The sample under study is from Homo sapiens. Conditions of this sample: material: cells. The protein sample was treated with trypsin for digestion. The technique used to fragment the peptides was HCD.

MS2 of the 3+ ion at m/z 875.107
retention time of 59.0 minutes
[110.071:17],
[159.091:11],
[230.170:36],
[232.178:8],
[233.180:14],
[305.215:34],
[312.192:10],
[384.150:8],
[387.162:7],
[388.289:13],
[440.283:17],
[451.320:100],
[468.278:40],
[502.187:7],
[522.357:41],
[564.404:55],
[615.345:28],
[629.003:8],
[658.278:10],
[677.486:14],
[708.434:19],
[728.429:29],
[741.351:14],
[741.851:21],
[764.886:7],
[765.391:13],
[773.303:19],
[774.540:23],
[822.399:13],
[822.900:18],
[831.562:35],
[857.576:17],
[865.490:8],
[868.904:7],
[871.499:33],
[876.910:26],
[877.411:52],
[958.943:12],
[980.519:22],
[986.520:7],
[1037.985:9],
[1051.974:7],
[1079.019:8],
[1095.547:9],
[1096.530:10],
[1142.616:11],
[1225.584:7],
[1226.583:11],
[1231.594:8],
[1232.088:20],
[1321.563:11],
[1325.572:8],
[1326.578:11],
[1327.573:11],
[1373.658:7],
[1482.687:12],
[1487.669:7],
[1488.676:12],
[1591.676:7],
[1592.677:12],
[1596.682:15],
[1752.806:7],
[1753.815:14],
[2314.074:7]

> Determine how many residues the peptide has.
Residue count: 16.

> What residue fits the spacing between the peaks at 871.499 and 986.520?
Observed 115.021, residue mass 115.027, matched to aspartate (D).

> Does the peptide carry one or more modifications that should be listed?
Yes, this peptide carries a TMTpro tag on the N-terminus and a TMTpro tag on K16.

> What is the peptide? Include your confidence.
[+304.2071]-YFLHDDRDDGVDYWAK[+304.2071]
Confidence: 99%

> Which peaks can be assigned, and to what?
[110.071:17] imm H,
[159.091:11] imm W,
[230.170:36] n/a,
[232.178:8] n/a,
[233.180:14] n/a,
[305.215:34] cleaved tag,
[312.192:10] n/a,
[384.150:8] n/a,
[387.162:7] int(DDR),
[388.289:13] n/a,
[440.283:17] a1,
[451.320:100] y1,
[468.278:40] b1,
[502.187:7] int(DDRD),
[522.357:41] y2,
[564.404:55] n/a,
[615.345:28] b2,
[629.003:8] n/a,
[658.278:10] n/a,
[677.486:14] n/a,
[708.434:19] y3,
[728.429:29] b3,
[741.351:14] b9²⁺,
[741.851:21] b9²⁺+i,
[764.886:7] y10²⁺,
[765.391:13] n/a,
[773.303:19] n/a,
[774.540:23] n/a,
[822.399:13] y11²⁺,
[822.900:18] y11²⁺+i,
[831.562:35] n/a,
[857.576:17] n/a,
[865.490:8] b4,
[868.904:7] n/a,
[871.499:33] y4,
[876.910:26] b12²⁺,
[877.411:52] b12²⁺+i,
[958.943:12] n/a,
[980.519:22] b5,
[986.520:7] y5,
[1037.985:9] n/a,
[1051.974:7] n/a,
[1079.019:8] n/a,
[1095.547:9] b6,
[1096.530:10] n/a,
[1142.616:11] y7,
[1225.584:7] n/a,
[1226.583:11] n/a,
[1231.594:8] n/a,
[1232.088:20] n/a,
[1321.563:11] n/a,
[1325.572:8] n/a,
[1326.578:11] n/a,
[1327.573:11] n/a,
[1373.658:7] n/a,
[1482.687:12] n/a,
[1487.669:7] n/a,
[1488.676:12] n/a,
[1591.676:7] n/a,
[1592.677:12] n/a,
[1596.682:15] n/a,
[1752.806:7] b12,
[1753.815:14] b12+i,
[2314.074:7] n/a